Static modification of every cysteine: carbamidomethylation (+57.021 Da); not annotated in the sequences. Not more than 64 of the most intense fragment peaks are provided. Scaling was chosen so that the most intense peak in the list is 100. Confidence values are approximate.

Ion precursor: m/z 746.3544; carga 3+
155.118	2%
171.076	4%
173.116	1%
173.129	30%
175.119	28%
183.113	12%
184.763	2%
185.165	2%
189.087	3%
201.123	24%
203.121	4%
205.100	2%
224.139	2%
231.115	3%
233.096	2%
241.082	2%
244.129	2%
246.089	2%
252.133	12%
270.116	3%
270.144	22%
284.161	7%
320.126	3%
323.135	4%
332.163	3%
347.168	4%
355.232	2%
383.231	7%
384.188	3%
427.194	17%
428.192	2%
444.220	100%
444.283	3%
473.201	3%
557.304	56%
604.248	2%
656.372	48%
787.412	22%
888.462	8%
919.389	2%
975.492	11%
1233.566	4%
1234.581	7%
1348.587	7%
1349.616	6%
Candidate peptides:
#1 VTSIMNDKDEESTMVLPGDR [0.99]
Modifications: none; Elemental formula: C91H153N25O36S2; Calculated mass: 2236.0351 Da; Matched intensity: 85%; Taxon: Glycine max; Neutral mass: 2236.041 Da; Order not fixed by the main ion series: V1-T2, S3-D9, G18-D19
Peaks accounted for: y4+ (444.220); y5+ (557.304); y6+ (656.372); a2+ (173.129); y1+ (175.119); b2+ (201.123); b3-H2O+ (270.144); y7+ (787.412); y4-NH3+ (427.194); b2-H2O+ (183.113); y9+ (975.492); y8+ (888.462); b4-H2O+ (383.231); y3+ (347.168); y11+ (1233.566); int(TS-H2O) (171.076); int(MV-CO) (203.121); int(NDKD) (473.201); int(TS) (189.087); int(SIM) (332.163); int(STM) (320.126); int(MV) (231.115); int(TM-CO) (205.100); int(MN) (246.089); int(TM) (233.096); int(DK) (244.129)

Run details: Material from Glycine max was analysed. Proteolysis: trypsin. Acquisition instrument: Q Exactive HF.